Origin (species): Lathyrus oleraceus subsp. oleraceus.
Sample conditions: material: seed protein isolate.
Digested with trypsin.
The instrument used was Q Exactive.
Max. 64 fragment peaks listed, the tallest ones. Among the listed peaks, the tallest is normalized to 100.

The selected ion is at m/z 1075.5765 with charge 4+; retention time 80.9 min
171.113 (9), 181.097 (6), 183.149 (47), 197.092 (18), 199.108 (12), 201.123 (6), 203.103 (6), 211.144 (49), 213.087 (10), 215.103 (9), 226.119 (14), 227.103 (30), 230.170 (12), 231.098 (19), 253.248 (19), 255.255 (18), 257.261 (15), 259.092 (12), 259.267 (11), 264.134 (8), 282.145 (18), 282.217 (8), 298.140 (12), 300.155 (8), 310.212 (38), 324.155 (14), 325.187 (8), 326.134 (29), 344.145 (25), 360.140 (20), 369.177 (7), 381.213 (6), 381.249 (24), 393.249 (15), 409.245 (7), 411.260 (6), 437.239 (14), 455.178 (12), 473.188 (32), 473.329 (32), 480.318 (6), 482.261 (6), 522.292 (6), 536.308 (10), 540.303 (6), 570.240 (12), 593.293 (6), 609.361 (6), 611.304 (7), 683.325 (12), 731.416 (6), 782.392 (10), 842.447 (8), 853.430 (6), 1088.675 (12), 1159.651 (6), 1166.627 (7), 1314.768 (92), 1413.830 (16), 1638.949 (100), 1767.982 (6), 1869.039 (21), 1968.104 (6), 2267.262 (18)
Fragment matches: 171.113 is internal VA, 181.097 is internal PT-H2O, 183.149 is internal PI-CO, 197.092 is b2-H2O, 199.108 is internal PT, 201.123 is internal VT, 203.103 is internal TT, 211.144 is internal PI, 213.087 is internal TE-H2O, 215.103 is b2, 226.119 is internal PQ, 227.103 is internal EP, 230.170 is intact tag, 231.098 is internal TE, 259.092 is internal EE, 282.145 is internal AVE-H2O, 300.155 is internal AVE, 310.212 is internal PIV, 324.155 is internal PEP, 325.187 is internal PQV, 326.134 is b3-H2O, 344.145 is b3, 360.140 is internal TEE, 381.249 is internal PIVA, 411.260 is internal PIVT, 437.239 is internal PEPI, 455.178 is b4-H2O, 473.188 is b4, 473.329 is y2, 480.318 is internal PIVAV, 536.308 is internal PEPIV, 540.303 is internal PIVTE, 570.240 is b5, 609.361 is y6++, 683.325 is b6, 731.416 is y4, 782.392 is b7, 842.447 is internal PEK(+229.16)EE, 853.430 is b8, 1088.675 is y5, 1314.768 is y7, 1413.830 is y8, 1638.949 is y10, 1767.982 is y11, 1869.039 is y12, 1968.104 is y13, 2267.262 is y16
What it could be:
1. (+42.01)-ATEEPIVAVESVPEPIVTEPTTVTEPQVPEK(+229.16)EEPK(+229.16) (99%)
PTMs: acetylation on the N-terminus, a TMT 6/10/11-plex tag on K31 and a TMT 6/10/11-plex tag on K35
Theoretical neutral mass: 4298.2714 Da
Error: +1.3 ppm
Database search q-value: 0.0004
Precursor neutral mass: 4298.277 Da